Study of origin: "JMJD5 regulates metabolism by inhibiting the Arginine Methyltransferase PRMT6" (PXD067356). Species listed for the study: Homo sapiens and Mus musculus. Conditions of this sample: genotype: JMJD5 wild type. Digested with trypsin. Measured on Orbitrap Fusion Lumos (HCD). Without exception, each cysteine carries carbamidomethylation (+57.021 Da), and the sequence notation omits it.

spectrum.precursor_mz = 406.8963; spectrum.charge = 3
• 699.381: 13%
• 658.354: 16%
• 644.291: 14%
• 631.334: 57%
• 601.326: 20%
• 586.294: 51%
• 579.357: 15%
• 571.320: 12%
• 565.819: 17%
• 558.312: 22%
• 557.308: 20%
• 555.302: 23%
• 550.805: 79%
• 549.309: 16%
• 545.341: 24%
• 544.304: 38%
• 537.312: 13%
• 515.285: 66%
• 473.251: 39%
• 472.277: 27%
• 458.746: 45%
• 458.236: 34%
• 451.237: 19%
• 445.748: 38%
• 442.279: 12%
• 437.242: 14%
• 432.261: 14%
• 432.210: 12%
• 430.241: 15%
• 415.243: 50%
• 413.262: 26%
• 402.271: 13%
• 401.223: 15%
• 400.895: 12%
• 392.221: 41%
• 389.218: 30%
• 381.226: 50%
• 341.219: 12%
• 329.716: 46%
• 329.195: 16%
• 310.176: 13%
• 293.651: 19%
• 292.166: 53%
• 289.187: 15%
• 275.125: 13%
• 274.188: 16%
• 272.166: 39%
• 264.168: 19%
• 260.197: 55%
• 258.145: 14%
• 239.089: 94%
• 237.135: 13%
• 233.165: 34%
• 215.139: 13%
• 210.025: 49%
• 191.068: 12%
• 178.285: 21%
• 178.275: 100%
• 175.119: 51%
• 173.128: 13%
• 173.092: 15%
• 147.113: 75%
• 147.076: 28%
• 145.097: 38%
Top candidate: TAREISMRVR
Confidence: high
Competing matches: none
Formula: C49H91N19O15S
Theoretical neutral mass: 1217.6663 Da
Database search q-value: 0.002
Observed mass: 1217.667 Da
Order not fixed by the main ion series: T1-A2, M7-R8
Assignments:
a2: 145.097
b2: 173.092
y1: 175.119
y2: 274.188
b3: 329.195
y6^2: 381.226
precursor-H2O^3: 400.895
precursor-NH3^3: 401.223
y3-NH3: 413.262
a4: 430.241
y7^2: 445.748
b4: 458.236
b8^2: 473.251
y8-NH3^2: 515.285
y4-NH3: 544.304
y9-NH3^2: 550.805
b5: 571.320
y5-NH3: 631.334
b6: 658.354